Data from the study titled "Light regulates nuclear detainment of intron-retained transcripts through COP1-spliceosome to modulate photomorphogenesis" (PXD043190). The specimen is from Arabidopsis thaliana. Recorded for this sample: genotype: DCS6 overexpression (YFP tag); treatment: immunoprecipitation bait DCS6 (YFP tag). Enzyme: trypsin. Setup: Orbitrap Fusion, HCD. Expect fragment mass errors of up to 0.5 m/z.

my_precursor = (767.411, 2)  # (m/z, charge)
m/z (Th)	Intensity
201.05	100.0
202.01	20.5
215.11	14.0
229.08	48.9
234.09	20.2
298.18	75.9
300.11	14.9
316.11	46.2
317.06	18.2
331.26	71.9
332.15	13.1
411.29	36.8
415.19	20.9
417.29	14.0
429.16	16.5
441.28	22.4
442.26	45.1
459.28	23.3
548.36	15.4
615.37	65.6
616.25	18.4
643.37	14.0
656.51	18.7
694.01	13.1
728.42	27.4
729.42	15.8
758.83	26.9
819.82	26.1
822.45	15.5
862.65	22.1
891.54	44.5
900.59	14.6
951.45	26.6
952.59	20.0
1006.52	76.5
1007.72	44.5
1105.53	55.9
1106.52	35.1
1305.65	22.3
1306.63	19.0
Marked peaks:
ion	m/z
a2	201.05
y9	1006.52
b3-H2O	298.18
y3	331.26
y6	615.37
y10	1105.53
b2	229.08
b3	316.11
y4-NH3	442.26
y8	891.54
b4-H2O	411.29
y10 M+1	1106.52
y7	728.42
y4	459.28
y4-H2O	441.28
y12	1305.65
y2	234.09
y12 M+1	1306.63
y6 M+1	616.25
b4	429.16
y7 M+1	729.42
b6	643.37
Best match: DISLVDYIGVQPSK
Confidence: high
PTMs: none | Formula: C69H112N16O23 | Matched intensity: 72% | Organism: Arabidopsis thaliana | Neutral mass: 1532.807 Da | Termini: one end was not made by the enzyme | Residues the ladder does not order: D1-I2, G9-V10, S13-K14